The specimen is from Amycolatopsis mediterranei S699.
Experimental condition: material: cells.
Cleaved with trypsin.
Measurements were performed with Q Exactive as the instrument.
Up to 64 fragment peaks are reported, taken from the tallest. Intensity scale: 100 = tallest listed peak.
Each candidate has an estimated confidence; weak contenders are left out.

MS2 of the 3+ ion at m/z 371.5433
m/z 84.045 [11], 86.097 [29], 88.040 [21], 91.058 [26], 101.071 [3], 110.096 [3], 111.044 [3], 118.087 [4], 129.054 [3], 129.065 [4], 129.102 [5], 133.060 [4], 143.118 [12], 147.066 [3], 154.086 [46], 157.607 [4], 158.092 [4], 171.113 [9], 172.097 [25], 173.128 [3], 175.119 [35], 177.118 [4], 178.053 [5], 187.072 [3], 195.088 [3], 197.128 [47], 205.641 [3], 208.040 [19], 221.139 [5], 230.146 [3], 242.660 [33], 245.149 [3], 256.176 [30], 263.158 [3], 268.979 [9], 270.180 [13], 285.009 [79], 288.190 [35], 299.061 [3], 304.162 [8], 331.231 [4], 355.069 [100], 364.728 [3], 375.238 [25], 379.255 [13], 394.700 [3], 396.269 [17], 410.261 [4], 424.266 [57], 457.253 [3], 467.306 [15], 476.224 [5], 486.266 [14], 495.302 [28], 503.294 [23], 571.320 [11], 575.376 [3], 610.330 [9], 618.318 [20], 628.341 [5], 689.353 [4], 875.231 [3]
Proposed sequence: RVPAADQSLR (high)
Molecular formula: C46H81N17O15
Precursor error: -1.6 ppm
Protein: D-3-phosphoglycerate dehydrogenase (RAM_08605, A0A9R0U723)
Species: Amycolatopsis mediterranei
Observed mass: 1111.608 Da
Residues whose order the peaks leave open: R1-V2, S8-L9
Fragment annotation:
84.045  Q-NH3 immonium
86.097  L/I immonium
88.040  D immonium
101.071  Q immonium
158.092  y1-NH3+
175.119  y1+
177.118  b3++
256.176  b2+
375.238  y3+
396.269  a4+
424.266  b4+
467.306  a5+
486.266  y4-NH3+
495.302  b5+
503.294  y4+
610.330  b6+
618.318  y5+
689.353  y6+